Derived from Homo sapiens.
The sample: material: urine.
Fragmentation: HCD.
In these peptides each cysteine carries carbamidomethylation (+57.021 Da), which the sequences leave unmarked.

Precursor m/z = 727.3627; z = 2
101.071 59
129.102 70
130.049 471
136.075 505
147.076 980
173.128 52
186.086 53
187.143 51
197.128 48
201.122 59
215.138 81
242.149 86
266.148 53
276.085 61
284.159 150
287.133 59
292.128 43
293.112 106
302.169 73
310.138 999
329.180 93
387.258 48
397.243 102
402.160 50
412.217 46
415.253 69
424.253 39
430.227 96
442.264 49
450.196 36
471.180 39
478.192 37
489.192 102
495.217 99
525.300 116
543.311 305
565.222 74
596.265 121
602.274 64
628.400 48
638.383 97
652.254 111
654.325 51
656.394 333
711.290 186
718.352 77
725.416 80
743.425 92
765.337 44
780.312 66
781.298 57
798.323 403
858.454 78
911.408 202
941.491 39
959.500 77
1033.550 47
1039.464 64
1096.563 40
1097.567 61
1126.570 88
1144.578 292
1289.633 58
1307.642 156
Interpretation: ITSLQLSDTGQYQ (99%)
Modified residues: none
Precursor error: +0.8 ppm
Explained intensity: 89%
Backbone bonds with an ion: 10 of 12
Protein: Tyrosine-protein kinase receptor UFO (AXL, P30530)
Measured neutral mass: 1452.711 Da
Stretches of unproven order: I1-T2, G10-Q11
Assigned peaks: 310.138 [y2] | 147.076 [y1] | 136.075 [immonium Y] | 130.049 [y1-NH3] | 798.323 [y7] | 656.394 [b6] | 543.311 [b5] | 1144.578 [b11] | 911.408 [y8] | 711.290 [y6] | 1307.642 [b12] | 284.159 [b3-H2O] | 596.265 [y5] | 525.300 [b5-H2O] | 293.112 [y2-NH3] | 397.243 [b4-H2O] | 495.217 [y4] | 638.383 [b6-H2O] | 430.227 [int(TSLQ)] | 329.180 [int(SLQ)] | 743.425 [b7] | 1126.570 [b11-H2O] | 242.149 [int(LQ)] | 215.138 [b2] | 725.416 [b7-H2O] | 858.454 [b8] | 959.500 [b9] | 718.352 [parent-H2O(2+)] | 302.169 [b3] | 415.253 [b4] | 780.312 [y7-H2O] | 1039.464 [y9] | 201.122 [int(SL)] | 287.133 [int(TGQ)] | 101.071 [immonium Q] | 1289.633 [b12-H2O] | 781.298 [y7-NH3] | 186.086 [int(GQ)] | 173.128 [int(SL-CO)] | 187.143 [a2] | 402.160 [int(DTGQ)] | 442.264 [int(SLQL)] | 197.128 [b2-H2O] | 628.400 [a6] | 387.258 [a4] | 292.128 [y2-H2O] | 941.491 [b9-H2O] | 478.192 [y4-NH3] | 450.196 [int(TGQY)]